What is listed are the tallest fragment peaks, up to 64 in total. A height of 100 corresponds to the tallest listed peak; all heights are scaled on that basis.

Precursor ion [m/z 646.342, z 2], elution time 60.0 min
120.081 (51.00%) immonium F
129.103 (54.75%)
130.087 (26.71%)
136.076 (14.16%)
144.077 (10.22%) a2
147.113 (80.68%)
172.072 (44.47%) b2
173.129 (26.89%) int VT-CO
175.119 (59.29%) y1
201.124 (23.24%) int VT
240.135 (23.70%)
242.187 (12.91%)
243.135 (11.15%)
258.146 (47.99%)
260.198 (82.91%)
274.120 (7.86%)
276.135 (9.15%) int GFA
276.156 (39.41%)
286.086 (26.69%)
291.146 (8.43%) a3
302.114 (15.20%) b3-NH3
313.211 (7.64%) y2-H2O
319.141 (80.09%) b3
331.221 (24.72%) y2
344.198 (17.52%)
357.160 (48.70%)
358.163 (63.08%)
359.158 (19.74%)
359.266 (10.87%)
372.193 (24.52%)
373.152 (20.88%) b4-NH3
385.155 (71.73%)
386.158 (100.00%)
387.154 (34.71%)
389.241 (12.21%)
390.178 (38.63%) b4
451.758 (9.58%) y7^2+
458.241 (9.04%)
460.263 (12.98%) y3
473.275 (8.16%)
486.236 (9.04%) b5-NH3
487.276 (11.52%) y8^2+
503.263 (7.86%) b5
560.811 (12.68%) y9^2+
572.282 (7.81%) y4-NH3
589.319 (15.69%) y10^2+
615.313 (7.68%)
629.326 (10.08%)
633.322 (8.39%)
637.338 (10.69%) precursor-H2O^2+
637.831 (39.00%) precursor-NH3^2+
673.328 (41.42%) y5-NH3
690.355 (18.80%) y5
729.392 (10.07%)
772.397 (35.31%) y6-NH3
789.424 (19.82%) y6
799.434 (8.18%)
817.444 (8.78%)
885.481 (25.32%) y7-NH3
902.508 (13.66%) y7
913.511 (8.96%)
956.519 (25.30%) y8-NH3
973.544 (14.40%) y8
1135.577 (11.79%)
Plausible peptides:
- NGFALVTEERR 99%
Modifications: none
Bonds covered: 9 of 10
Protein match: Galactose/methyl galactoside import ATP-binding protein MglA (mglA, Q8REE1)
Protein positions: 332-342
Taxon: Fusobacterium nucleatum
Order not shown by the fragments: T7-E8

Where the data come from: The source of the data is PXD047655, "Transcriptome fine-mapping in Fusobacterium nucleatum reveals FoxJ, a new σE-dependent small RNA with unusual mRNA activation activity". The sample was taken from Fusobacterium nucleatum subsp. nucleatum ATCC 23726. Sample conditions: strain: ATCC 23726; material: cells; genome: NZ_CP028109.1. Cleavage enzyme: trypsin. The instrument in this experiment was Orbitrap Fusion; ions were fragmented by HCD.